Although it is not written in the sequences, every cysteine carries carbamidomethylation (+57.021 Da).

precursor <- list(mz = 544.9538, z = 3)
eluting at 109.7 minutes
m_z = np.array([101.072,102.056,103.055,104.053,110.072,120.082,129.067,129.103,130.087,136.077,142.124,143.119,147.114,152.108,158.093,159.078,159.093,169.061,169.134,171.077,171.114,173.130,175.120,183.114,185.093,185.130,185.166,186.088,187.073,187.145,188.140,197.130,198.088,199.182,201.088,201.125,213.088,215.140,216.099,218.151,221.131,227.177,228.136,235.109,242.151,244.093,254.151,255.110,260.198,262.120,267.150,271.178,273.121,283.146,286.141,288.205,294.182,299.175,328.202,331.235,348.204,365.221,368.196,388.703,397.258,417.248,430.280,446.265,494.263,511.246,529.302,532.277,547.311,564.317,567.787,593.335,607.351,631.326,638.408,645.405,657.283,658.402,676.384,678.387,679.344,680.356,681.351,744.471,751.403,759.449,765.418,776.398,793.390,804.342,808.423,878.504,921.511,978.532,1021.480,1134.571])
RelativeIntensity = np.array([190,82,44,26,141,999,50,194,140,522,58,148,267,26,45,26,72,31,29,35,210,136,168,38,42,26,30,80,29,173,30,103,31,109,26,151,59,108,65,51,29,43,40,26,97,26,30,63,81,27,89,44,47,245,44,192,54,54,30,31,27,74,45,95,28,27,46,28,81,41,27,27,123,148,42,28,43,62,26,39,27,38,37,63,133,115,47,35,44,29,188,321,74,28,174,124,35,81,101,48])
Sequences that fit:
  LGQSLIDQFHEFAK (near certain, 99%)
PTMs: none; Matched intensity: 37%; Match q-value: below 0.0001; Source protein: N-alpha-acetyltransferase 40 (NAT4, A0A1D8PLA7); Protein's organism: Candida albicans
Fragment matches: 101.072 = immonium Q; 102.056 = immonium E; 110.072 = immonium H; 120.082 = immonium F; 129.103 = y1-H2O; 130.087 = y1-NH3; 143.119 = a2; 147.114 = y1; 171.114 = b2; 183.114 = y3^2; 201.125 = y2-NH3; 218.151 = y2; 255.110 = int(GQS-H2O); 271.178 = a3; 273.121 = int(GQS); 299.175 = b3; 365.221 = y3; 368.196 = b4-H2O; 494.263 = y4; 511.246 = y8^2; 567.787 = y9^2; 631.326 = y5; 1021.480 = y8; 1134.571 = y9
Probable second peptide in the scan: YFPDFELR, charge 2, m/z 543.77; its peaks: 175.120 = y1; 288.205 = y2; 417.248 = y3; 564.317 = y4; 679.344 = y5; 776.398 = y6

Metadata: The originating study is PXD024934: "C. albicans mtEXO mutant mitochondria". The sample analysed here came from Candida albicans. Experimental condition: material: isolated mitochondria; extract: FASP trypsin digest. Protease used: trypsin. Data were collected with HCD fragmentation on LTQ Orbitrap Elite.